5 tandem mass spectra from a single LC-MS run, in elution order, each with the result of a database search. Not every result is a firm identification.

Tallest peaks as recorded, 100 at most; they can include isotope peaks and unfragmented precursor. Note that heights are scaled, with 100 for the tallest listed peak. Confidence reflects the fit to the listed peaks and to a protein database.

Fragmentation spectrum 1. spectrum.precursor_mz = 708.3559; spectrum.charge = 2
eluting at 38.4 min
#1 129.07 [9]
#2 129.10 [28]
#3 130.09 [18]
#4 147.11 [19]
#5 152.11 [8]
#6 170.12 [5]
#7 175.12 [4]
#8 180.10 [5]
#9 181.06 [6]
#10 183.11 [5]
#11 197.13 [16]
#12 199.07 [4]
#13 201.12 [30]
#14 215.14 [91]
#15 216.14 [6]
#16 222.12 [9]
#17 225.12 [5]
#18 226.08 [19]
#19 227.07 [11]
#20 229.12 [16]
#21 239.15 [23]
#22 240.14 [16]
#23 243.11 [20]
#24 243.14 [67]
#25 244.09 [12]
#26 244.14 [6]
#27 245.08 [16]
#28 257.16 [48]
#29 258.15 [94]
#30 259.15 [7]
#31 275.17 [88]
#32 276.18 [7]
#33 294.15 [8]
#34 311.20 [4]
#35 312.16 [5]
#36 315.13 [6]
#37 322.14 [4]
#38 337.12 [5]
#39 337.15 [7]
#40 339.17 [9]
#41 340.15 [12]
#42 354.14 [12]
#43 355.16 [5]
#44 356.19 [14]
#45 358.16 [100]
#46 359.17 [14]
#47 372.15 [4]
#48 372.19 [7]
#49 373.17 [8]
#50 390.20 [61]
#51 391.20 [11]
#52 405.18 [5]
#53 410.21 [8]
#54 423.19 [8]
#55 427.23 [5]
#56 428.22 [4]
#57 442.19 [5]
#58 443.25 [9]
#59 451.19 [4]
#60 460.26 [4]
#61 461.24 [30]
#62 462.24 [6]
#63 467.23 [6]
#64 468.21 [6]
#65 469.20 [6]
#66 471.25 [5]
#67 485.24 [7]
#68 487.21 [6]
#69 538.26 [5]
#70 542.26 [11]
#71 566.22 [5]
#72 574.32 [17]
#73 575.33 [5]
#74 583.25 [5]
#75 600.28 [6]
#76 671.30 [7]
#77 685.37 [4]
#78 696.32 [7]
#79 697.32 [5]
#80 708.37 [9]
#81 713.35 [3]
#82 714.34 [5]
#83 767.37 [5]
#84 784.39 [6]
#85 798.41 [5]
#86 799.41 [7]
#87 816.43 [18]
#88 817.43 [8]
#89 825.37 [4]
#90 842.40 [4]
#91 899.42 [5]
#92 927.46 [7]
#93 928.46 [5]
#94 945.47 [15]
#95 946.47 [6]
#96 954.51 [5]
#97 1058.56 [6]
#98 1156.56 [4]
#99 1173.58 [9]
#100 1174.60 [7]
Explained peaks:
129.10,y1-H2O
130.09,y1-NH3
147.11,y1
201.12,internal-DL-CO
215.14,a2
216.14,a2 isotope
225.12,b2-H2O
226.08,internal-EN-H2O
227.07,internal-ED-H2O
229.12,internal-DL
243.11,internal-NQ
243.14,b2
244.09,internal-EN
244.14,b2 isotope
245.08,internal-ED
257.16,y2-H2O
258.15,y2-NH3
259.15,y2-NH3 isotope
275.17,y2
276.18,y2 isotope
315.13,internal-AN(+0.98)Q
340.15,b3-H2O
354.14,internal-ENQ-H2O
356.19,internal-NQL
358.16,b3
359.17,b3 isotope
372.15,internal-ENQ
372.19,y3-H2O
373.17,y3-NH3
390.20,y3
391.20,y3 isotope
427.23,internal-NQLA
428.22,internal-QLAN(+0.98)
443.25,a4
461.24,y4
462.24,y4 isotope
471.25,b4
485.24,internal-LENQ
487.21,internal-EDLE
574.32,y5
575.33,y5 isotope
696.32,b6-H2O
816.43,y7
817.43,y7 isotope
825.37,b7-NH3
842.40,b7
927.46,y8-H2O
928.46,y8-H2O isotope
945.47,y8
946.47,y8 isotope
1058.56,y9
1156.56,y10-NH3
1173.58,y10
Call: LEDLENQLAN(+0.98)QK
Confidence: 99%
Molecular formula: C59H98N16O24 | Calculated monoisotopic mass: 1414.6940 Da | Precursor mass error: +2.3 ppm

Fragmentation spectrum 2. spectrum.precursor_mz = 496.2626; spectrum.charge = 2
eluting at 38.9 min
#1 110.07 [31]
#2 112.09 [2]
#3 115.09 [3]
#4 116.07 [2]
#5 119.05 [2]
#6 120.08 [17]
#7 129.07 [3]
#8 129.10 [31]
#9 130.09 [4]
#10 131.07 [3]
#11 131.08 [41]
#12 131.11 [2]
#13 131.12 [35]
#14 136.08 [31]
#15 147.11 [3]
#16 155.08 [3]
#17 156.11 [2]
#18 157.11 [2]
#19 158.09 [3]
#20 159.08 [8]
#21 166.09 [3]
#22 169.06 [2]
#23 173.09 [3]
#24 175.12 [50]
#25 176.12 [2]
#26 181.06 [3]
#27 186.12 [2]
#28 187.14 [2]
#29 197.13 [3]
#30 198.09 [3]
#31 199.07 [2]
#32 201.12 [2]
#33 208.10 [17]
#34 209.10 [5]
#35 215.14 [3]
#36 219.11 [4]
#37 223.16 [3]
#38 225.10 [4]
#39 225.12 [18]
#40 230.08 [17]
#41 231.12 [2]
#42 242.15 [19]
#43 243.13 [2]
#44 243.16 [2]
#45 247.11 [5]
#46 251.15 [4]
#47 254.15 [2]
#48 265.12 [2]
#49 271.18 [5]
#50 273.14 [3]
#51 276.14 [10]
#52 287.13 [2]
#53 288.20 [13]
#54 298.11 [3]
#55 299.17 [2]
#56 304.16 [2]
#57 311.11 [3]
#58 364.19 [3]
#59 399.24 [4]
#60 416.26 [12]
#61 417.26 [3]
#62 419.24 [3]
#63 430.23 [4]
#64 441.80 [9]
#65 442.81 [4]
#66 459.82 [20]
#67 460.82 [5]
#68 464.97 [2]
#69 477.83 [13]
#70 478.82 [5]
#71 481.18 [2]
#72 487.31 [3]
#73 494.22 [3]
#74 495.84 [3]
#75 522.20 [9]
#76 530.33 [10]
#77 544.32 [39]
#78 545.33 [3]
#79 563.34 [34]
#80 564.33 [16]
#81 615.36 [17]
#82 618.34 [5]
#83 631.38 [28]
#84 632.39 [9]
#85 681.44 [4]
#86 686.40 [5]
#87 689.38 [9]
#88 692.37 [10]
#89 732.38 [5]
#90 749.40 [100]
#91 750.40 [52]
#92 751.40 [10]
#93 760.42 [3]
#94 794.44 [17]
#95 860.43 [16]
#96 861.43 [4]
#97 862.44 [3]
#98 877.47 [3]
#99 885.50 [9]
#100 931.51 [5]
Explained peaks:
112.09,R-NH3 immonium
120.08,F immonium
157.11,y1-H2O
158.09,y1-NH3
175.12,y1
176.12,y1 isotope
225.12,b2-NH3
242.15,b2
243.16,b2 isotope
271.18,a3
288.20,y2
299.17,b3
399.24,y3-NH3
416.26,y3
430.23,y7-H2O(2+)
563.34,y4
564.33,y4 isotope
692.37,y5
749.40,y6
750.40,y6 isotope
751.40,y6 2nd isotope
860.43,y7-NH3
861.43,y7-NH3 isotope
862.44,y7-NH3 2nd isotope
877.47,y7
Call: LQGEFQLR as its M+1 isotope
Confidence: 90%
Molecular formula: C44H71N13O13 | Calculated monoisotopic mass: 989.5294 Da

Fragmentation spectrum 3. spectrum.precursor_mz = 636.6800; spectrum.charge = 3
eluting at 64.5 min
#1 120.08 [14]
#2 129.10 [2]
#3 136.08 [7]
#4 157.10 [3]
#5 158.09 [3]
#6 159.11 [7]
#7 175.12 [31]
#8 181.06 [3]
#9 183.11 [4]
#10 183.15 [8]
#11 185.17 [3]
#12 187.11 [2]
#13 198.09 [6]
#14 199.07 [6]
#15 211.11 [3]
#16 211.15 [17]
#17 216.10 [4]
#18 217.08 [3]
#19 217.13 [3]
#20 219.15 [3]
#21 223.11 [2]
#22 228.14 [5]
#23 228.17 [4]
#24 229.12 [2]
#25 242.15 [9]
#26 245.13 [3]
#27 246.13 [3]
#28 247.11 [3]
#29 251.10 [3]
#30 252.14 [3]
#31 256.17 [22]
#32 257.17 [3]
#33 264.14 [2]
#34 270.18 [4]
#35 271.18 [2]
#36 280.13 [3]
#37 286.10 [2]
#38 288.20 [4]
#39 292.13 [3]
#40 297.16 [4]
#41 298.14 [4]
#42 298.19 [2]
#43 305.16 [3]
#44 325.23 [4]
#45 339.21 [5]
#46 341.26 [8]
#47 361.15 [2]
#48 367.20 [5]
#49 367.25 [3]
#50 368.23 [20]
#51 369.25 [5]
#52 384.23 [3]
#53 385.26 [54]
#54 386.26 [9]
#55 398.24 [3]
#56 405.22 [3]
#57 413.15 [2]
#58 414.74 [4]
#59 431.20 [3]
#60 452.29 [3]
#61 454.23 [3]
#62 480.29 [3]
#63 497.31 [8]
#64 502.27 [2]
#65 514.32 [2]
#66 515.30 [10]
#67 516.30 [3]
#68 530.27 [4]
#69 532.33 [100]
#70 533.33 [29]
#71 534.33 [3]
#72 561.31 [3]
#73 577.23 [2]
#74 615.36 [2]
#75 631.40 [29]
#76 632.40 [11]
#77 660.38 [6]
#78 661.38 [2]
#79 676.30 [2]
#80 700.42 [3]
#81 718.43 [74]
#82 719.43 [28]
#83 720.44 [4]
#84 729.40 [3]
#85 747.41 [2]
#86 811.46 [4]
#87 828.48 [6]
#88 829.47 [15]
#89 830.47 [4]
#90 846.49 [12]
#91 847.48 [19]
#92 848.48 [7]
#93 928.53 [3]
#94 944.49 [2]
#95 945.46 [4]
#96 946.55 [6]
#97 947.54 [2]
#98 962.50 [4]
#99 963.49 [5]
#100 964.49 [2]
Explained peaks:
120.08,F immonium
129.10,a2
136.08,Y immonium
157.10,b2
158.09,y1-NH3
159.11,internal-SV-CO
175.12,y1
183.15,internal-PL-CO
187.11,internal-SV
198.09,internal-QS-H2O
199.07,internal-SQ(+0.98)-H2O
211.15,internal-PL
216.10,internal-QS
217.08,internal-SQ(+0.98)
217.13,internal-FP-CO
223.11,internal-YS-CO
228.14,internal-VQ
228.17,a3
229.12,internal-Q(+0.98)V
242.15,internal-IQ
245.13,internal-FP
251.10,internal-YS
256.17,b3
257.17,b3 isotope
264.14,internal-QY-CO
270.18,internal-GVI
271.18,y2-NH3
288.20,y2
292.13,internal-QY
341.26,a4
367.25,y3-H2O
368.23,y3-NH3
369.25,b4
385.26,y3
386.26,y3 isotope
398.24,internal-GVIQ
405.22,internal-IQY
414.74,y7-H2O(2+)
480.29,b5-NH3
497.31,b5
514.32,y4-H2O
515.30,y4-NH3
516.30,y4-NH3 isotope
532.33,y4
533.33,y4 isotope
534.33,y4 2nd isotope
631.40,y5
632.40,y5 isotope
660.38,b6
661.38,b6 isotope
700.42,y6-H2O
718.43,y6
719.43,y6 isotope
720.44,y6 2nd isotope
729.40,b7-H2O
747.41,b7
828.48,y7-H2O
829.47,y7-NH3
830.47,y7-NH3 isotope
846.49,y7
928.53,y8-NH3
963.49,b9
964.49,b9 isotope
Call: VGVIQYSSQ(+0.98)VQSVFPLR
Confidence: 80%
Next best: VGVIQYSSQVQ(+0.98)SVFPLR 10%; VGVIQYSSQVQSVFPLR as its M+1 isotope 5%

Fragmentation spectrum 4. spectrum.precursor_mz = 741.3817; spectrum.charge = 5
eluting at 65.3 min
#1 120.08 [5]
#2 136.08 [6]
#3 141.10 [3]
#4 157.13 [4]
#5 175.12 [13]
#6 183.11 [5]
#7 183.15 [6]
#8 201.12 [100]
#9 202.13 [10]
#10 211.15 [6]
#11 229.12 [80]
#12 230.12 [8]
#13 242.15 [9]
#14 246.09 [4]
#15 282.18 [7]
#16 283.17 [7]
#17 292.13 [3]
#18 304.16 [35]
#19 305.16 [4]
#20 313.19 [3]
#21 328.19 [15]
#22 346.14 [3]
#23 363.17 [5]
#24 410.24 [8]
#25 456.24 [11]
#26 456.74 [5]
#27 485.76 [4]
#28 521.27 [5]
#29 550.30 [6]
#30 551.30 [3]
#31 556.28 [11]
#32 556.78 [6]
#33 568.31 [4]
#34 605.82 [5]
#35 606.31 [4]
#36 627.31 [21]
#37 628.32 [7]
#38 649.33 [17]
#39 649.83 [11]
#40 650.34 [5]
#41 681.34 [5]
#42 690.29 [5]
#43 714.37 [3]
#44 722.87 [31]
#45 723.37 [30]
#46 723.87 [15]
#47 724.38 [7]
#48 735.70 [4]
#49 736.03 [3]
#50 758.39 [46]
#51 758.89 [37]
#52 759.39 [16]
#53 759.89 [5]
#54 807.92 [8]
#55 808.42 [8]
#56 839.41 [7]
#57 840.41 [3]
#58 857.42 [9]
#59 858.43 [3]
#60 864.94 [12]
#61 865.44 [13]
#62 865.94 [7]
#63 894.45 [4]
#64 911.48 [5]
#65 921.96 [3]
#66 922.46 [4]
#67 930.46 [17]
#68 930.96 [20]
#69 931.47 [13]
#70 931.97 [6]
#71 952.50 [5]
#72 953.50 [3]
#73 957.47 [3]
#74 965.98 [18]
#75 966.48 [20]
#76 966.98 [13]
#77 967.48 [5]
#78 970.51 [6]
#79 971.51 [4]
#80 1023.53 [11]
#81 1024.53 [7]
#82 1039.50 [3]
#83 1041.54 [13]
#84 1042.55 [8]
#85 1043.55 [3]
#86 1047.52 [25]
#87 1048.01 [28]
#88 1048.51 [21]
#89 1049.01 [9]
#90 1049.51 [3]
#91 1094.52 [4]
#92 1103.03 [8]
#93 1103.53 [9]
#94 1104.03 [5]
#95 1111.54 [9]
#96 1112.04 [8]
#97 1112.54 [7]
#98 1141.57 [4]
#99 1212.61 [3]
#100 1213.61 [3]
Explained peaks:
120.08,F immonium
136.08,Y immonium
175.12,y1
183.15,internal-PL-CO
201.12,a2
202.13,a2 isotope
211.15,internal-PL
229.12,b2
230.12,b2 isotope
242.15,internal-IQ
246.09,internal-MN
282.18,internal-PLA
292.13,internal-QY
304.16,y2
305.16,y2 isotope
313.19,internal-LAQ
328.19,b3
363.17,internal-QYA
410.24,internal-PLAQ
456.24,y8(2+)
456.74,y8(2+) isotope
556.28,y10(2+)
556.78,y10(2+) isotope
568.31,internal-PLAQGT
605.82,y11(2+)
606.31,y11(2+) isotope
627.31,y5
628.32,y5 isotope
649.33,y12(2+)
649.83,y12(2+) isotope
650.34,y12(2+) 2nd isotope
722.87,y13(2+)
723.37,y13(2+) isotope
723.87,y13(2+) 2nd isotope
724.38,y13(2+) 3rd isotope
758.39,y14(2+)
758.89,y14(2+) isotope
759.39,y14(2+) 2nd isotope
759.89,y14(2+) 3rd isotope
807.92,y15(2+)
808.42,y15(2+) isotope
864.94,y16(2+)
865.44,y16(2+) isotope
865.94,y16(2+) 2nd isotope
894.45,y8-NH3
911.48,y8
930.46,y17(2+)
930.96,y17(2+) isotope
931.47,y17(2+) 2nd isotope
931.97,y17(2+) 3rd isotope
957.47,y18-NH3(2+)
965.98,y18(2+)
966.48,y18(2+) isotope
966.98,y18(2+) 2nd isotope
967.48,y18(2+) 3rd isotope
1047.52,y19(2+)
1048.01,y19(2+) isotope
1048.51,y19(2+) 2nd isotope
1049.01,y19(2+) 3rd isotope
1094.52,y10-NH3
1103.03,y20-NH3(2+)
1103.53,y20-NH3(2+) isotope
1104.03,y20-NH3(2+) 2nd isotope
Call: DLVPLAQGTMTGLAIQYAMNVAFSVAEGARPPEER
Confidence: 99%
Molecular formula: C162H260N44O51S2 | Calculated monoisotopic mass: 3701.8546 Da | Precursor mass error: +4.7 ppm

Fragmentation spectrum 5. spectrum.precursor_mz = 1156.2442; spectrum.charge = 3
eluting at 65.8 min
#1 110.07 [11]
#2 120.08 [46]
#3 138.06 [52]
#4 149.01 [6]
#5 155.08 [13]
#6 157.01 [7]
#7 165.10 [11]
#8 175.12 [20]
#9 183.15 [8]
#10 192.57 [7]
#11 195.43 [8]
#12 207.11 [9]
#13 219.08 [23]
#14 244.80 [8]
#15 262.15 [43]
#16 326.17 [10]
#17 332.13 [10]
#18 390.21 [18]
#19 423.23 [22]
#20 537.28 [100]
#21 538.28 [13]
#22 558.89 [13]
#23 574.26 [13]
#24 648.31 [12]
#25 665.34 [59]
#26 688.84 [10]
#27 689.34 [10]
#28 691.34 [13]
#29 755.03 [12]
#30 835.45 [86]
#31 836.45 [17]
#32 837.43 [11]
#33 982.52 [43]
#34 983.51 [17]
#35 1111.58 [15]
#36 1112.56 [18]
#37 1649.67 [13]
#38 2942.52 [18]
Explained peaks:
110.07,H immonium
120.08,F immonium
155.08,b2-CH4SO
175.12,y1
219.08,b2
262.15,y2
326.17,internal-PLD
390.21,y3
423.23,internal-PPLD
537.28,y4
538.28,y4 isotope
648.31,y5-NH3
665.34,y5
835.45,y7
836.45,y7 isotope
982.52,y8
Call: AM(+15.99)ASPPLDEHVFLVESFDLIQEFGLQFQSR
Confidence: 90%
Molecular formula: C158H236N38O48S | Calculated monoisotopic mass: 3465.6915 Da | Precursor mass error: +5.6 ppm

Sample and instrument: Organism: Homo sapiens. Proteins were cut into peptides with trypsin. Peptides were fragmented with HCD.